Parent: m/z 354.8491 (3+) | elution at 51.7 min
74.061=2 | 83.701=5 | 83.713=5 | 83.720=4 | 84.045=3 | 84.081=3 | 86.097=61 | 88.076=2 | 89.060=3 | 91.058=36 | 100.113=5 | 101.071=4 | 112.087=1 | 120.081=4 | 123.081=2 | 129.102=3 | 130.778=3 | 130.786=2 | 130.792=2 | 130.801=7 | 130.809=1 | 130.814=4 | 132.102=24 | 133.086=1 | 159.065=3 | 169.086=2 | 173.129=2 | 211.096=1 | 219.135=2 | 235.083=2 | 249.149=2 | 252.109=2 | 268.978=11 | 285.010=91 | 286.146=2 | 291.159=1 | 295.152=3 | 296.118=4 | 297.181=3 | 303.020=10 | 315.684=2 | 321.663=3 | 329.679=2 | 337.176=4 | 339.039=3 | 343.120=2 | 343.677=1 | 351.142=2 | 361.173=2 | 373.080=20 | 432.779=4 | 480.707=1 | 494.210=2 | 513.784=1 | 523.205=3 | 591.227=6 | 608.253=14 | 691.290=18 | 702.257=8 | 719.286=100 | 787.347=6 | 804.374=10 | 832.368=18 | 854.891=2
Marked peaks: y_1 = 132.102, b_2 = 252.109, b_5 = 591.227, b_5 2+ = 296.118, b_6 = 719.286, b_7 = 832.368, b_2-NH3 = 235.083, b_6-NH3 = 702.257, b_6-H2O 2+ = 351.142, a_6 = 691.290, a_7 = 804.374, immonium Q-NH3 = 84.045, immonium L/I = 86.097, immonium Q = 101.071
ID: NHSHDQLVL
Assignment confidence: very strong, 99%
Mods: none
Calculated monoisotopic mass: 1061.5254 Da
Mass error: +0.1 ppm
Explained intensity: 46%
Bond coverage: 5 of 8
Protein: EARP and GARP complex-interacting protein 1 (EIPR1, Q53HC9)
Precursor neutral mass: 1061.525 Da

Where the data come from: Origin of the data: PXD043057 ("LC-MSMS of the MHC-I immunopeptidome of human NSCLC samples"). Derived from Homo sapiens. Recorded for this sample: material: lung tumor tissue; clinical group: non-small cell lung carcinoma; extract: MHC class I immunoprecipitation (W6/32), eluted peptides. Sample preparation did not include digestion with a protease. Acquired on orbitrap.